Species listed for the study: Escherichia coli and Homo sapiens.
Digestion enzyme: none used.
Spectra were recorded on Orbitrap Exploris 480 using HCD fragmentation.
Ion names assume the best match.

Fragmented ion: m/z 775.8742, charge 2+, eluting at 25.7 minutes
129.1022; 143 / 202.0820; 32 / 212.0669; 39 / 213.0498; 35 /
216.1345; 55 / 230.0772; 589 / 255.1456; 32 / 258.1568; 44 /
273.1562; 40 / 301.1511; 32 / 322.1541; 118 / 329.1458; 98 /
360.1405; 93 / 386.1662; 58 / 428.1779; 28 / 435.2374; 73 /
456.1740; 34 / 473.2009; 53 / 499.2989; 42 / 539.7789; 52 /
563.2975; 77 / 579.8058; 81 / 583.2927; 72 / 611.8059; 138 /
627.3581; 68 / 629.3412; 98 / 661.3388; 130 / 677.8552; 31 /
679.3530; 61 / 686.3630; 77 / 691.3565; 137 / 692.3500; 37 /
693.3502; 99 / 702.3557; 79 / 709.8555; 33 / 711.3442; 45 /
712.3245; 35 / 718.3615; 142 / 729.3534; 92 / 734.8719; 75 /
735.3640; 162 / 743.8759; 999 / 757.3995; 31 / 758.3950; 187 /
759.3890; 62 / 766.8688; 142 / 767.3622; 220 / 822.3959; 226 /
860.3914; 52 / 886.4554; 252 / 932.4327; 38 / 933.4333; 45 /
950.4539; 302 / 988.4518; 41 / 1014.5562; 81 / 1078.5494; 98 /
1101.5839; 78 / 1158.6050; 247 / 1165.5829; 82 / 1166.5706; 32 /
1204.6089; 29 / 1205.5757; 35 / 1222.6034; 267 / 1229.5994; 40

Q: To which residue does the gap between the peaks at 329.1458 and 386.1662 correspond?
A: Gap: 57.0204 | Match: glycine (G) | Residue mass: 57.0215

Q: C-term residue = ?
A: Methionine, written M.

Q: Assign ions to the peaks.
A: 322.1541 [y2 +RM[+15.9949]], 435.2374 [y3 +I], 563.2975 [y4 +Q], 691.3565 [y5 +Q], 822.3959 [y6 +M], 950.4539 [y7 +Q], 1078.5494 [y8 +K], 539.7789 [y8²⁺], 1165.5829 [y9 +S], 583.2927 [y9²⁺], 1222.6034 [y10 +G], 611.8059 [y10²⁺], 661.3388 [y11²⁺ +V], 718.3615 [y12²⁺ +N], 230.0772 [b2 +DN], 329.1458 [b3 +V], 386.1662 [b4 +G], 473.2009 [b5 +S], 301.1511 [b6²⁺ +K], 729.3534 [b7 +Q], 860.3914 [b8 +M], 988.4518 [b9 +Q], 1229.5994 [b11 +QI], 693.3502 [b12²⁺ +R], 258.1568 [y2-CH4SO], 499.2989 [y4-CH4SO], 627.3581 [y5-CH4SO], 758.3950 [y6-CH4SO], 886.4554 [y7-CH4SO], 933.4333 [y7-NH3], 1014.5562 [y8-CH4SO], 1101.5839 [y9-CH4SO], 1158.6050 [y10-CH4SO], 1205.5757 [y10-NH3], 579.8058 [y10-CH4SO²⁺], 629.3412 [y11-CH4SO²⁺], 686.3630 [y12-CH4SO²⁺], 212.0669 [b2-H2O], 213.0498 [b2-NH3], 456.1740 [b5-NH3], 711.3442 [b7-H2O], 712.3245 [b7-NH3], 202.0820 [a2], 743.8759 [prec-CH4SO²⁺], 766.8688 [prec-H2O²⁺], 767.3622 [prec-NH3²⁺], 216.1345 [internal SK], 255.1456 [internal GSK-H2O], 273.1562 [internal GSK]

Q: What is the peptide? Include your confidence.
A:
1. DNVGSKQMQQIRM[+15.9949]: firm, 99%

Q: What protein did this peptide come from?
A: Putative ribosomal protein uL10-like (RPLP0P6, Q8NHW5, Homo sapiens), residues 33 to 45 (not unique: other genes encoding it, 1).

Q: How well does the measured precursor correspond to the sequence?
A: We calculate m/z 775.8743, so the error is -0.2 ppm.

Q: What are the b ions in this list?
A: b2, b3, b4, b5, b6, b7, b8, b9, b11 and b12.

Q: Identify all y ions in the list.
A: y2, y3, y4, y5, y6, y7, y8, y9, y10, y11 and y12.